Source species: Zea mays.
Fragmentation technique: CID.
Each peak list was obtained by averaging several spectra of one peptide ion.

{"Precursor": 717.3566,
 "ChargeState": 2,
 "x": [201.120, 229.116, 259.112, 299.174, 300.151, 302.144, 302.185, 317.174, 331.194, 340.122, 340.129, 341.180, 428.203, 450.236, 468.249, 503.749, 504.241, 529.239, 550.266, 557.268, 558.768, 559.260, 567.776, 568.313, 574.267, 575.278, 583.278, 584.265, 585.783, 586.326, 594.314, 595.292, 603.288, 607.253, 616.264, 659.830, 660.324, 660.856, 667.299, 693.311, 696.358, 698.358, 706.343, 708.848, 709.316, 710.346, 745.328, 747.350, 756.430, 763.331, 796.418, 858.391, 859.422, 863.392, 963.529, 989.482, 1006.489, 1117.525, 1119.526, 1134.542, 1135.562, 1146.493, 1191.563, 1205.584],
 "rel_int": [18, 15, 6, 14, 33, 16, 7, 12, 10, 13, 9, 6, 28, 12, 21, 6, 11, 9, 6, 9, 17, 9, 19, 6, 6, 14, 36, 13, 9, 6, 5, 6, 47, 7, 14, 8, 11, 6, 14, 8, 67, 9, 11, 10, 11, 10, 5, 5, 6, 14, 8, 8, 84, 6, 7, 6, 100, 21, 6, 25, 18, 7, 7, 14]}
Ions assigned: 331.19 (y3 +SPK), 468.25 (y4 +H), 583.28 (y5 +D), 696.36 (y6 +I), 859.42 (y7 +Y), 1006.49 (y8 +F), 503.75 (y8++), 1134.54 (y9 +Q), 567.78 (y9++), 1205.58 (y10 +A), 603.29 (y10++), 659.83 (y11++ +L), 229.12 (b2 +DL), 300.15 (b3 +A), 428.20 (b4 +Q), 575.28 (b5 +F), 450.24 (y4-H2O), 1117.53 (y9-NH3), 558.77 (y9-H2O++), 559.26 (y9-NH3++), 557.27 (b5-H2O), 201.12 (a2), 340.12 (int. DHS), 529.24 (int. YIDH), 660.32 (y11++ isotope), 1135.56 (y9 isotope)
Best candidate: DLAQFYIDHSPK
Confidence: very strong, 99%
Next best: nothing close
Mods: none
Chemical formula: C66H96N16O20
Theoretical neutral mass: 1432.6987 Da
Intensity explained: 67%